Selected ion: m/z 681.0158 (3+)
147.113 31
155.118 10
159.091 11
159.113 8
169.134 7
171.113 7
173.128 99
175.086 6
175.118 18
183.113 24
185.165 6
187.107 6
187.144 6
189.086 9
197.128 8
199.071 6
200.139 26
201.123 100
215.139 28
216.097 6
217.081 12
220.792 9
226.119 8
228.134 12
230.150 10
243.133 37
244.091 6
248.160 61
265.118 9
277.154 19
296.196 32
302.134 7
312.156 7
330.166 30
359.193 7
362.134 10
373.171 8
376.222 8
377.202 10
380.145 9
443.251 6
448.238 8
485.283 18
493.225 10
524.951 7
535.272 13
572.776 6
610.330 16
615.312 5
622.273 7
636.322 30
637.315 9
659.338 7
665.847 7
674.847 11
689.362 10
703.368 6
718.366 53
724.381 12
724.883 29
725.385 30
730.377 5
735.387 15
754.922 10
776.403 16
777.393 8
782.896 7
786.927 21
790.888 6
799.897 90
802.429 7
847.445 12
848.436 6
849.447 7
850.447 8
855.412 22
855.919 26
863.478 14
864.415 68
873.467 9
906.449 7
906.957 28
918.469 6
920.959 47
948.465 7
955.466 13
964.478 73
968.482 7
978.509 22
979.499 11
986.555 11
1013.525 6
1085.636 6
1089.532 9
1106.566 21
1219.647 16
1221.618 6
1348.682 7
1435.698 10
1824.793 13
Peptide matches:
#1 ISLEYSELQDKVTSAETK (confident)
Mods: none; Calculated monoisotopic mass: 2040.0263 Da; Precursor mass error: -0.3 ppm; Share of listed intensity explained: 67%; Bonds covered: 17 of 17; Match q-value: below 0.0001; Source protein: E3 ubiquitin-protein ligase BRE1B (RNF40, O75150); Precursor neutral mass: 2040.026 Da; Order not fixed by the main ion series: none
Ion assignments: 201.123 b2; 173.128 a2; 799.897 y14^2+; 964.478 y17^2+; 864.415 y15^2+; 248.160 y2; 718.366 y13^2+; 920.959 y16^2+; 243.133 LE internal; 296.196 b3-H2O; 147.113 y1; 636.322 y6; 330.166 SLE internal; 215.139 LE-CO internal; 855.919 y15-H2O^2+ isotope; 183.113 b2-H2O; 855.412 y15-H2O^2+; 978.509 y9; 1106.566 y10; 1219.647 y11; 610.330 y11^2+; 735.387 y7; 863.478 y8; 535.272 y5; 955.466 y17-H2O^2+; 217.081 SE internal; 674.847 y12^2+; 230.150 y2-H2O; 493.225 SLEY internal; 377.202 y3; 362.134 EYS-H2O internal; 380.145 EYS internal; 1089.532 y10-NH3; 189.086 TS internal; 448.238 y4; 312.156 SLE-H2O internal; 1348.682 y12; 359.193 y3-H2O; 665.847 y12-H2O^2+; 302.134 AET internal; 199.071 SE-H2O internal; 443.251 b4; 216.097 QD-CO internal; 790.888 y14-H2O^2+; 244.091 QD internal; 703.368 b12^2+

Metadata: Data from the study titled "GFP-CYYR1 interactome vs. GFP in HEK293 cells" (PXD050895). The sample derives from Homo sapiens. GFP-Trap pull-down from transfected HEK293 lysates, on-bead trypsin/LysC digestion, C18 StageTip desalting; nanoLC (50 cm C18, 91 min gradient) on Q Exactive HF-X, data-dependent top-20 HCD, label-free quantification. The sample: strain: HEK293; material: cell lysate; extract: GFP-Trap affinity pull-down. Digested with trypsin. Fragmentation by HCD; spectra measured on Q Exactive HF-X.